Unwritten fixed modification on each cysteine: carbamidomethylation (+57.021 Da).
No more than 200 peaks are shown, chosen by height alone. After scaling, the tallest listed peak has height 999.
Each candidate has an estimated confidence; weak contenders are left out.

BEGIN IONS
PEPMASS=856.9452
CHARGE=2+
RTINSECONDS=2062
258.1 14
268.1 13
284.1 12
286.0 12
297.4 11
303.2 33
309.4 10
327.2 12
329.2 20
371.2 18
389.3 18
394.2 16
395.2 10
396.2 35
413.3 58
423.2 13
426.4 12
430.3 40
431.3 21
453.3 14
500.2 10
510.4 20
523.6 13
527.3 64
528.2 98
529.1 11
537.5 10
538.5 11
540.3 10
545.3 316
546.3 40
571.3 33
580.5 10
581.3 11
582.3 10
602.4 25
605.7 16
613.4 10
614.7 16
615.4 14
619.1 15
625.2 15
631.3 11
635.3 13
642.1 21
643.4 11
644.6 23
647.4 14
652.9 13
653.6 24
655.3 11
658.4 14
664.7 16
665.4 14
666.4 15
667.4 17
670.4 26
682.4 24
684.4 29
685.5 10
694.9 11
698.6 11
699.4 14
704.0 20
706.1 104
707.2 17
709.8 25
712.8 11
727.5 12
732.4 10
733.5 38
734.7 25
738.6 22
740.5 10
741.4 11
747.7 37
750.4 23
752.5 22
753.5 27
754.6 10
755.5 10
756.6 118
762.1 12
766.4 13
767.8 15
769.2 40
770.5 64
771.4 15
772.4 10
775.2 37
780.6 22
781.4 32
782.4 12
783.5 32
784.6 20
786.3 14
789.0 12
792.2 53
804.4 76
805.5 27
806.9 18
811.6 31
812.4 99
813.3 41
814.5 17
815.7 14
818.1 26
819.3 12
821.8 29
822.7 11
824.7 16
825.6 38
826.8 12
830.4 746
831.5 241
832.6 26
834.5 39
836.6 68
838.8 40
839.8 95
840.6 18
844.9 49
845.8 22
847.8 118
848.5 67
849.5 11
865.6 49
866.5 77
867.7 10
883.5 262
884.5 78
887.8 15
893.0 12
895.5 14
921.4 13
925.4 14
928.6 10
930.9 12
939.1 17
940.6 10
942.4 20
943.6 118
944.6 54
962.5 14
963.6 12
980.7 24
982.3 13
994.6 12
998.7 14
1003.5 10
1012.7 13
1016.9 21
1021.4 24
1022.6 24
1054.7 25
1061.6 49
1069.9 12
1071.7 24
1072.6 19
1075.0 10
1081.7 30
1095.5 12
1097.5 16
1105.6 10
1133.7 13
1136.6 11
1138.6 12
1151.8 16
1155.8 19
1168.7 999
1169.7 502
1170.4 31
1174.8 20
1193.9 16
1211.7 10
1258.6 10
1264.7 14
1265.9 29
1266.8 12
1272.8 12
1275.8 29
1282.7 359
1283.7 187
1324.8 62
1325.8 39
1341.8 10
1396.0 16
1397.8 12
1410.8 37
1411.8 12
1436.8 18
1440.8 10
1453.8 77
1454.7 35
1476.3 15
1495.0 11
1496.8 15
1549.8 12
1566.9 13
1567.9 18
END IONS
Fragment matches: 303.2 (b3) | 413.3 (b4-H2O) | 527.3 (b5-H2O) | 528.2 (b5-NH3) | 529.1 (b5-NH3 isotope) | 545.3 (b5) | 546.3 (b5 isotope) | 706.1 (y12²⁺) | 733.5 (y6) | 752.5 (b7-H2O) | 753.5 (b7-NH3) | 754.6 (b7-NH3 isotope) | 756.6 (y13²⁺) | 770.5 (b7) | 771.4 (b7 isotope) | 812.4 (y7-H2O) | 813.3 (y7-H2O isotope) | 830.4 (y7) | 831.5 (y7 isotope) | 847.8 (precursor-H2O²⁺) | 865.6 (b8-H2O) | 866.5 (b8-NH3) | 867.7 (b8-NH3 isotope) | 883.5 (b8) | 884.5 (b8 isotope) | 943.6 (y8) | 944.6 (y8 isotope) | 980.7 (b9) | 1071.7 (y9) | 1072.6 (y9 isotope) | 1081.7 (b10) | 1168.7 (y10) | 1169.7 (y10 isotope) | 1282.7 (y11) | 1283.7 (y11 isotope) | 1324.8 (b12) | 1325.8 (b12 isotope) | 1410.8 (y12) | 1411.8 (y12 isotope) | 1453.8 (b13) | 1454.7 (b13 isotope)
Best candidate: SNTKNPQLPTQDELK
How sure: near certain, 99%
Precursor error: +1.0 ppm
Explained intensity: 64%
Backbone bonds with an ion: 11 of 14
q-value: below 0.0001
Protein's organism: Staphylococcus aureus
Neutral mass: 1711.876 Da

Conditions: This sample is of Staphylococcus aureus subsp. aureus str. Newman origin. Conditions of this sample: strain: Newman; material: cells; medium: chemically defined medium without methionine; treatment: methionine addition after methionine deprivation; dose: 10 mM methionine; time: 240 min after methionine addition; method: Orbitrap Elite, label-free. Protease: trypsin. The technique used to fragment the peptides was CID. Fragment masses are of low resolution, good to about 0.5 m/z.